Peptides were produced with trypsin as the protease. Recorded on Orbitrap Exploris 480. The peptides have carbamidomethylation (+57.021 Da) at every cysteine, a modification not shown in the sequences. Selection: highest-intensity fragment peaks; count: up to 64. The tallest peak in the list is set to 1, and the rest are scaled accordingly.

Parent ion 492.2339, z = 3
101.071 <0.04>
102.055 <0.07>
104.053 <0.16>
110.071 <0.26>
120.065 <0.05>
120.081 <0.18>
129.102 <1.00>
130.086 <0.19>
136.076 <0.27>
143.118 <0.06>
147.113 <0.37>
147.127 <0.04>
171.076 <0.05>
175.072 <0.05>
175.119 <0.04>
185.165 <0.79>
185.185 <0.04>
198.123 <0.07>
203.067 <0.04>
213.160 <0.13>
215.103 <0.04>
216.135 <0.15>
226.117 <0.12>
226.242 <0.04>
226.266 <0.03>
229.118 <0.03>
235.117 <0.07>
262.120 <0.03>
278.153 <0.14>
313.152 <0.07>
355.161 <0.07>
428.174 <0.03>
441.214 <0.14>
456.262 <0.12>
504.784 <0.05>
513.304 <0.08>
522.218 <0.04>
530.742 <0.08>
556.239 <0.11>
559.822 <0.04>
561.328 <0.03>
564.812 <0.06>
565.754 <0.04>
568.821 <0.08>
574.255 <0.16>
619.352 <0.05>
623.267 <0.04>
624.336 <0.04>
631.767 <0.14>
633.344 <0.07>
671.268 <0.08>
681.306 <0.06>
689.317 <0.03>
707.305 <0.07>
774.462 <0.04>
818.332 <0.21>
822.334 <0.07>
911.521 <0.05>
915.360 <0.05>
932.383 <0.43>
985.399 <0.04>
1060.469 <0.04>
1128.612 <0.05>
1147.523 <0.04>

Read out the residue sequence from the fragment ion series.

Precursor: m/z 492.2339; charge: 3+; neutral mass: 1473.680 Da.

The y ions, taken from the C-terminus, build up from water plus a proton (19.018):
y1 147.113: +128.095 = K
y2 278.153: +131.040 = M
y3 441.214: +163.061 = Y
y4 556.239: +115.025 = D
y5 671.268: +115.029 = D
y6 818.332: +147.064 = F
y7 932.383: +114.051 = N
y8 1060.469: +128.086 = K
Final y -> MH+: 414.22 = an unresolved gap

Result: [gap 414.22]KNFDDYMK, incomplete where a mass is shown.

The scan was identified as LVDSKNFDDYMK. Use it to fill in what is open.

LVDS weighs 414.211, for the gap of 414.22.
Calculated mass 1473.681 Da; observed 1473.680 Da.

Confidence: 99%
Peaks accounted for: 104.053 (imm M), 120.081 (imm F), 129.102 (y1-H2O), 130.086 (y1-NH3), 136.076 (imm Y), 147.113 (y1), 175.072 (internal-DS-CO), 185.165 (a2), 198.123 (internal-SK-H2O), 203.067 (internal-DS), 213.160 (b2), 215.103 (internal-VD), 216.135 (internal-SK), 262.120 (internal-NF), 278.153 (y2), 441.214 (y3), 530.742 (y8²⁺), 556.239 (y4), 565.754 (y9-NH3²⁺), 574.255 (y9²⁺), 623.267 (y10-NH3²⁺), 631.767 (y10²⁺), 671.268 (y5), 681.306 (y11²⁺), 818.332 (y6), 915.360 (y7-NH3), 932.383 (y7), 1060.469 (y8), 1147.523 (y9)